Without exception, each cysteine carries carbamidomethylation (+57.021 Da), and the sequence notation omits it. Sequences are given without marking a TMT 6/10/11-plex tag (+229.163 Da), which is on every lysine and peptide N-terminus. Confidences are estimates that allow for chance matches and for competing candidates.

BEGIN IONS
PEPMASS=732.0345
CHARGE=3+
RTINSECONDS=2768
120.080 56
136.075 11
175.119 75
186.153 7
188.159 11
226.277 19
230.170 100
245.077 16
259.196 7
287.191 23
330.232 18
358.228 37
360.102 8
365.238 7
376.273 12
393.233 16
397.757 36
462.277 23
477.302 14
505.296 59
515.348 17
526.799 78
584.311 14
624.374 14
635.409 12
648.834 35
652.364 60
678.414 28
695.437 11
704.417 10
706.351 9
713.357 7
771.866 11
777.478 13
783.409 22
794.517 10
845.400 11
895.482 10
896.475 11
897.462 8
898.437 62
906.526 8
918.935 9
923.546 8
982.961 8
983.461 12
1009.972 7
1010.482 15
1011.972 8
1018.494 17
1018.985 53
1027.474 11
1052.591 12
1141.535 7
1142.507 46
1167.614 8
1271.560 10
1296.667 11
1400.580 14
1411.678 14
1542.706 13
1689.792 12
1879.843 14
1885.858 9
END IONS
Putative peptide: GAFFMDEDEEVYKR
Confidence: confident
Chemical formula: C93[13C]8H150N20[15N]2O30S
Matched intensity: 78%
Bond coverage: 12 of 13
Protein: Microfibrillar-associated protein 1 (MFAP1, P55081)
Precursor neutral mass: 2193.082 Da
Peak identities:
imm(F): 120.080
imm(Y): 136.075
y1: 175.119
intact tag: 230.170
internal DE: 245.077
a1: 259.196
b1: 287.191
a2: 330.232
b2: 358.228
internal DED: 360.102
y4++: 397.757
y5++: 462.277
a3: 477.302
b3: 505.296
y2-NH3: 515.348
y6++: 526.799
y7++: 584.311
a4: 624.374
y8++: 648.834
b4: 652.364
y3-NH3: 678.414
y3: 695.437
y9++: 706.351
y10++: 771.866
y4-NH3: 777.478
b5: 783.409
y11++: 845.400
b6: 898.437
y5-NH3: 906.526
y12++: 918.935
y5: 923.546
b13++: 1010.482
b7: 1027.474
y6: 1052.591
b8: 1142.507
y7: 1167.614
y8: 1296.667
b10: 1400.580
y9: 1411.678
y11: 1689.792

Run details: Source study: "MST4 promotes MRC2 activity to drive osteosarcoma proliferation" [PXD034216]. Biological source: Homo sapiens. The sample: strain: SaOS-2; material: osteosarcoma cells; tmt mix: MST4 overexpression and empty vector control, three replicates each. Proteins were digested with trypsin. MS2 spectra: HCD, acquired on Orbitrap Fusion.